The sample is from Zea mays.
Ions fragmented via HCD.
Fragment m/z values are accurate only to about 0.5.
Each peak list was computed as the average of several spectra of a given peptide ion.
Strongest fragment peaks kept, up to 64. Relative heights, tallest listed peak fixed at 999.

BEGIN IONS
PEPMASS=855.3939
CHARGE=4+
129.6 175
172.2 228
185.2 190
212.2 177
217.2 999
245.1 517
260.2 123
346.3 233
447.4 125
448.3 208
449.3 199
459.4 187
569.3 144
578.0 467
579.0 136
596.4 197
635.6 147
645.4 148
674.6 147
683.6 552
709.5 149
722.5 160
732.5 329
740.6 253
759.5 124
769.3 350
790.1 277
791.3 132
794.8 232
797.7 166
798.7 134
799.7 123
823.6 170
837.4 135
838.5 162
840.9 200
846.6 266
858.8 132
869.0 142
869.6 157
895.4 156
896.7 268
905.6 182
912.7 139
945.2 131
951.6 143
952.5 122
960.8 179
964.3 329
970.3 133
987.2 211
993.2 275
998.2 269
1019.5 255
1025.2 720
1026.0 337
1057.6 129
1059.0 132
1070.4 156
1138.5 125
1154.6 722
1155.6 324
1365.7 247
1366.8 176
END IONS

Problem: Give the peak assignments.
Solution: 217.2 = a2; 1154.6 = y11; 1025.2 = y30^3+; 683.6 = y13^2+; 245.1 = b2; 578.0 = y11^2+; 732.5 = y7; 1155.6 = y11 iso1; 993.2 = y29^3+; 998.2 = y20^2+; 896.7 = b26^3+; 740.6 = y14^2+; 1365.7 = y13; 346.3 = b3; 840.9 = y16^2+; 459.4 = y4; 1366.8 = y13 iso1; 797.7 = y15^2+; 869.6 = y8; 645.4 = y6; 569.3 = b6-H2O; 869.0 = y25^3+; 970.3 = b19^2+ or y9; 1059.0 = y31^3+; 945.2 = y27^3+; 1057.6 = y10; 260.2 = y2

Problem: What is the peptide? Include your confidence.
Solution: MLTPSGPMGQTHWGDAASNNPNPSTHSADAQLK
Estimated confidence: 99%
Next best: none in contention

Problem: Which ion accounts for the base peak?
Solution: The m/z 217.2 peak is a2, meaning the first 2 residues (ML), charge 1+, minus CO.